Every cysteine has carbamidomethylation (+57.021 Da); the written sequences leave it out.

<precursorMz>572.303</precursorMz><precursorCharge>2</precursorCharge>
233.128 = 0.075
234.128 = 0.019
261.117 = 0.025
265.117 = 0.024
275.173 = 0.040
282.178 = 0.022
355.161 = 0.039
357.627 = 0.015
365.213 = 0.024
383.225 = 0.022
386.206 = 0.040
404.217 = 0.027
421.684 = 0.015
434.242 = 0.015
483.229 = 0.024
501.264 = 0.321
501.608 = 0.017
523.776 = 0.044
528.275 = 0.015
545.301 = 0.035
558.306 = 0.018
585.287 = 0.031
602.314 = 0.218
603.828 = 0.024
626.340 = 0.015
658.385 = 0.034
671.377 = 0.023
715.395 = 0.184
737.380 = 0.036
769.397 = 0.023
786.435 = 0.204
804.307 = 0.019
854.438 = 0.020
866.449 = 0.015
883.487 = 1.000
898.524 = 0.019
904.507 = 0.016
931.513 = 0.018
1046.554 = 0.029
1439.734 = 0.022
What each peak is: a2 = 233.128, y2 = 275.173, int PEQ = 355.161, y3-H2O = 386.206, y3 = 404.217, y4 = 501.264, y9++ = 523.776, y5-NH3 = 585.287, y5 = 602.314, y6 = 715.395, y7-NH3 = 769.397, y7 = 786.435, y8-NH3 = 866.449, y8 = 883.487, y9 = 1046.554
Interpretation: PYPALTPEQK
Match confidence: 0.99
Elemental formula: C53H82N12O16 | Theoretical neutral mass: 1142.5972 Da | Share of listed intensity explained: 81% | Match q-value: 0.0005 | Neutral mass: 1142.591 Da | Stretches of unproven order: Q9-K10

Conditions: Sampled organism(s): Mus musculus. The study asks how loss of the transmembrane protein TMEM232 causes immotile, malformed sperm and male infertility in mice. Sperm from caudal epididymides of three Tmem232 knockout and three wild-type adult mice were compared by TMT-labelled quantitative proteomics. The sample: material: sperm from caudal epididymis; time: 8 weeks old; multiplexed genotypes: Tmem232 knockout and wild type. Digestion: trypsin. Mass spectrometer: timsTOF Pro. Where isotope peaks gave a fragment's charge, it was converted to its singly charged m/z.